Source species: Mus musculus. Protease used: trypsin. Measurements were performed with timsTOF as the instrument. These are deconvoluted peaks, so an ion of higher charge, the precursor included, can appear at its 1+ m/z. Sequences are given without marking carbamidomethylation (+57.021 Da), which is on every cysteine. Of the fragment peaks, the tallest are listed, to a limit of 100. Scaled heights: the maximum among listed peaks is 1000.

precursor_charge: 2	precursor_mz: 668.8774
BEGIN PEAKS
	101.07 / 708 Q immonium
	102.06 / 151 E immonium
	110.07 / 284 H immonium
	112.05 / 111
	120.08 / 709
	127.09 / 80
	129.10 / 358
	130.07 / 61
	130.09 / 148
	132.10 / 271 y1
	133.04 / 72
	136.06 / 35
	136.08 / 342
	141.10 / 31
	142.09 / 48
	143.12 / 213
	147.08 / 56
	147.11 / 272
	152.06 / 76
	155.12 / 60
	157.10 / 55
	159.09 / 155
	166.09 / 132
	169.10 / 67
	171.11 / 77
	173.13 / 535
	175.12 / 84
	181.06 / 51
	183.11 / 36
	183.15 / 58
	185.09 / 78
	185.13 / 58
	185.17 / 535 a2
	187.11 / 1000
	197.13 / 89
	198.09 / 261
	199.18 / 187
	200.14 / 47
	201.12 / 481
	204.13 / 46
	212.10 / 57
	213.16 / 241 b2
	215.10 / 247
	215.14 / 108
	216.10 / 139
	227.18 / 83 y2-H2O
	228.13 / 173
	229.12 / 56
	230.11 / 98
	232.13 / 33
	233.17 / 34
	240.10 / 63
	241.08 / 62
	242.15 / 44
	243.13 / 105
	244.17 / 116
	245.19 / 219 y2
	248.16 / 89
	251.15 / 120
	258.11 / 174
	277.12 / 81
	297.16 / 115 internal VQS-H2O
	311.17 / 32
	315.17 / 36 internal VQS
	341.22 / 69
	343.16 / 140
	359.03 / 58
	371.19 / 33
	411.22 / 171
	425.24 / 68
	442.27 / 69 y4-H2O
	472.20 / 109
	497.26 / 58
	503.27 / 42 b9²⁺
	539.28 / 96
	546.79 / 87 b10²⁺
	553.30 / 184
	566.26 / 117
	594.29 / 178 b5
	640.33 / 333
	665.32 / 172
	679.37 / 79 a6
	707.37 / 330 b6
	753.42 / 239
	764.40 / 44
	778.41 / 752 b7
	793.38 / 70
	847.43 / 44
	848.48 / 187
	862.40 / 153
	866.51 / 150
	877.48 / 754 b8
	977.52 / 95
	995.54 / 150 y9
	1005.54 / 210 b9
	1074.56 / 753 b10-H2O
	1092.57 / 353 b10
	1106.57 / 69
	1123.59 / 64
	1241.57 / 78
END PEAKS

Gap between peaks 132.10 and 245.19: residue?
Gap 113.09: leucine or isoleucine (L/I), residue mass 113.08.

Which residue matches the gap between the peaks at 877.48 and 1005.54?
The interval measures 128.06 and matches glutamine (Q), residue mass 128.06.

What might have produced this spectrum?
LVEDHLAVQSLI - secure

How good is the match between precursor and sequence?
Theoretical m/z 668.8772; mass error +0.3 ppm.

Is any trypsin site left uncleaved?
It has none.

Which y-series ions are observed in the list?
y1, y2 and y9.

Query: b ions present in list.
b2, b5, b6, b7, b8, b9 and b10.